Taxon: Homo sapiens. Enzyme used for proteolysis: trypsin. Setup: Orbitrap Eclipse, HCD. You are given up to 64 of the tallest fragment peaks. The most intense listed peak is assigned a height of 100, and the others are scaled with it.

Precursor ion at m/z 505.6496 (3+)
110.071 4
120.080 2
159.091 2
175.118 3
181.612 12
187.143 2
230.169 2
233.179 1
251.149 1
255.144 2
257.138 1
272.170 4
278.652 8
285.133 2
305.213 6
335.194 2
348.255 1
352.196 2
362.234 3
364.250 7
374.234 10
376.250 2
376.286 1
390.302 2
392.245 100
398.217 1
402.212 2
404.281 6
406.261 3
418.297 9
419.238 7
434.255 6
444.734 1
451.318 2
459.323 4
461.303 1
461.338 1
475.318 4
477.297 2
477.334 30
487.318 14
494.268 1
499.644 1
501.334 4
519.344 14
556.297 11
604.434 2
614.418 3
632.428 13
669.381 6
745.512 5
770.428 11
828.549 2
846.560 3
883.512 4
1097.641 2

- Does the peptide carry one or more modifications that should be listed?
  Yes. Mods: a TMTpro tag on the N-terminus.

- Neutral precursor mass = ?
  The m/z less the proton mass (1.00728), all multiplied by 3, is 1513.927 Da.

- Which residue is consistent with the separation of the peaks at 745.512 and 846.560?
  Gap: 101.048 | Match: threonine (T) | Residue mass: 101.048

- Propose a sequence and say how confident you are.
  1. [TMTpro]-LTLLTLHFPR (prob. 99%)

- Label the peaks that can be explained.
  110.07 imm. H
120.08 imm. F
175.12 y1
255.14 y2-NH3
272.17 y2
278.65 y4²⁺
305.21 whole tag
335.19 y5²⁺
352.20 internal TLH
390.30 a1
398.22 internal LHF
402.21 y3-NH3
418.30 b1
419.24 y3
499.64 prec-H2O³⁺
501.33 b2-H2O
519.34 b2
556.30 y4
604.43 a3
614.42 b3-H2O
632.43 b3
669.38 y5
745.51 b4
770.43 y6
828.55 b5-H2O
846.56 b5
883.51 y7
1097.64 y9

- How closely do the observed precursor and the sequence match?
  That is an error of -2.3 ppm, since the calculated m/z is 505.6508.

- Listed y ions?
  y1, y2, y3, y4, y5, y6, y7 and y9.

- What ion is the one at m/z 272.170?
  Assignment for m/z 272.170: y2, i.e. the last 2 residues (PR), charge 1+.

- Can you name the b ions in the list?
  b1, b2, b3, b4 and b5.